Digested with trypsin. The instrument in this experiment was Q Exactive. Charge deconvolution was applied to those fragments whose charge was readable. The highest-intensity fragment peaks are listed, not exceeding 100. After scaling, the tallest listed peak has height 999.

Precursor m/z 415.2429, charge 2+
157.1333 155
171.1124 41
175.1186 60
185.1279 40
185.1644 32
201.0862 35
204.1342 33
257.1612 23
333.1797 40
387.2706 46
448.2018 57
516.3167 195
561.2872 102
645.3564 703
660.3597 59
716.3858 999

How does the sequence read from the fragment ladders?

The precursor at m/z 415.2429 with charge 2+ has a neutral mass of 828.471 Da.

y-ion series, C-terminus onward, starting at 19.018 (water plus a proton):
y1 175.1186: +156.1008 = R
y3 387.2706: +212.1520 = a mass that would fit L/I + V
y4 516.3167: +129.0461 = E
y5 645.3564: +129.0397 = E
y6 716.3858: +71.0294 = A
Gap between the last y ion and the whole peptide (MH+): 113.09 = L/I

Sequence with mass gaps: LAEE[gap 212.1520]R. Any L could be I.

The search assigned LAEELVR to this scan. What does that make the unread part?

- LV: calculated 212.152, observed 212.1520
Calculated mass 828.471 Da; observed 828.471 Da.

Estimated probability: 0.99
Explained peaks: 716.3858 [y6] | 645.3564 [y5] | 516.3167 [y4] | 157.1333 [a2] | 175.1186 [y1] | 387.2706 [y3] | 185.1279 [b2] | 201.0862 [int. AE] | 257.1612 [y2-NH3]